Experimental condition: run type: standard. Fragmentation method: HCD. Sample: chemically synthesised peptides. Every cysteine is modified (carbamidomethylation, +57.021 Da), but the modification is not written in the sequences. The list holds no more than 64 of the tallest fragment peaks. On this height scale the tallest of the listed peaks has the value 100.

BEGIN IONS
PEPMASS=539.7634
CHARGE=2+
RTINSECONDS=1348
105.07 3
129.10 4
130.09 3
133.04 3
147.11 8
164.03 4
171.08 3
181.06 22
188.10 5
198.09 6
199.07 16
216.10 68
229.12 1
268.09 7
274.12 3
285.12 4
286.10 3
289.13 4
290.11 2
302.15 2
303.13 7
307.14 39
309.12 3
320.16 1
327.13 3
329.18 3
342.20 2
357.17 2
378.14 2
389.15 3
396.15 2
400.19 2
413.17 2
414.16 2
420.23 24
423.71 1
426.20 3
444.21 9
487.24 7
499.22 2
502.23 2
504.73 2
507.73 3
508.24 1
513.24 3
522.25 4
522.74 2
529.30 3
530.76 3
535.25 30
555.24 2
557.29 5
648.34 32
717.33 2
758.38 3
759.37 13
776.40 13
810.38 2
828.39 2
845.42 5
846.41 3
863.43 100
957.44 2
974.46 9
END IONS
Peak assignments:
mz,ion
147.11,y1
307.14,y2
420.23,y3
535.25,y4
648.34,y5
776.40,y6
863.43,y7
216.10,b2
303.13,b3
129.10,y1-H2O
130.09,y1-NH3
289.13,y2-H2O
290.11,y2-NH3
758.38,y6-H2O
759.37,y6-NH3
845.42,y7-H2O
423.71,y7-NH3^2
974.46,y8-NH3
487.24,y8-H2O^2
198.09,b2-H2O
199.07,b2-NH3
285.12,b3-H2O
286.10,b3-NH3
413.17,b4-H2O
414.16,b4-NH3
188.10,a2
530.76,parent-H2O^2
229.12,int LD
274.12,int LC
329.18,int SQL
342.20,int LDL
357.17,int QLD
389.15,int DLC
444.21,int SQLD
502.23,int LDLC
133.04,immonium C(cam)
Match: SQSQLDLCK
Posterior probability: 99%
PTMs: only the fixed ones
Theoretical neutral mass: 1077.5125 Da
Mass error: -0.2 ppm
Bonds covered: 7 of 8
Order taken from the database: S1-Q2